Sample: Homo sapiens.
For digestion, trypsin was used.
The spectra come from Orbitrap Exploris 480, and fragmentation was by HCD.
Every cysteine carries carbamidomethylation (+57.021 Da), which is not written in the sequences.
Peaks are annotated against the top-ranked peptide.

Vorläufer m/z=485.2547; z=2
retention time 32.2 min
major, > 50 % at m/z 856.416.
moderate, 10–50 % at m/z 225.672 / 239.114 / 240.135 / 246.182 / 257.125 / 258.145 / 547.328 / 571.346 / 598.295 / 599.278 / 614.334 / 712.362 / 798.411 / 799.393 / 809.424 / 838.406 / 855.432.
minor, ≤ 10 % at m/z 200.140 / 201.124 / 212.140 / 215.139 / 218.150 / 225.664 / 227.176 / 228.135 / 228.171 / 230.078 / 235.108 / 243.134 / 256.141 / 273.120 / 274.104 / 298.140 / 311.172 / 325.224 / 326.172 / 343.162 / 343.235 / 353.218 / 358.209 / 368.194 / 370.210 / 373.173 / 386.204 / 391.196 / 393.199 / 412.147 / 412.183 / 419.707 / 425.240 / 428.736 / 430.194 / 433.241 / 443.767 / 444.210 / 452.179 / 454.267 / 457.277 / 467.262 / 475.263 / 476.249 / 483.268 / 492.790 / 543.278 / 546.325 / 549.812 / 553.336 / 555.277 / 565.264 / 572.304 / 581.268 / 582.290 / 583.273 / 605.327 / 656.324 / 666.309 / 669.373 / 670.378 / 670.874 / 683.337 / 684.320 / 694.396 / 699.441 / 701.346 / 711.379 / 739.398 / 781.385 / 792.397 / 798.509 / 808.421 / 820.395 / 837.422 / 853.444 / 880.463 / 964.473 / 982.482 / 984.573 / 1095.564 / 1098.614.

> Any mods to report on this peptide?
No reportable modification.

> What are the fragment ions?
257.125 is y2+ +TH | 370.210 is y3+ +I | 599.278 is y5+ +DN | 712.362 is y6+ +L | 799.393 is y7+ +S | 856.416 is y8+ +G | 258.145 is b3+ +IGS | 239.114 is y2-H2O+ | 581.268 is y5-H2O+ | 781.385 is y7-H2O+ | 391.196 is y7-H2O++ | 838.406 is y8-H2O+ | 419.707 is y8-H2O++ | 240.135 is b3-H2O+ | 353.218 is b4-H2O+ | 582.290 is b6-H2O+ | 583.273 is b6-NH3+ | 476.249 is precursor-H2O++ | 343.162 is internal-LDN | 373.173 is internal-GSLD | 430.194 is internal-SLDN | 444.210 is internal-DNIT

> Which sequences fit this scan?
IGSLDNITH
Estimated confidence: confident

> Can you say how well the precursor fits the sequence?
With a calculated m/z of 485.2536, the error comes to +2.2 ppm.

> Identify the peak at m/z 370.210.
What appears at m/z 370.210 is y3+, namely the last 3 residues (ITH), charge 1+.

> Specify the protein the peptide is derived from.
Microtubule-associated protein tau (MAPT, P10636), residues 671 to 679.

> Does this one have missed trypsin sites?
Zero missed sites.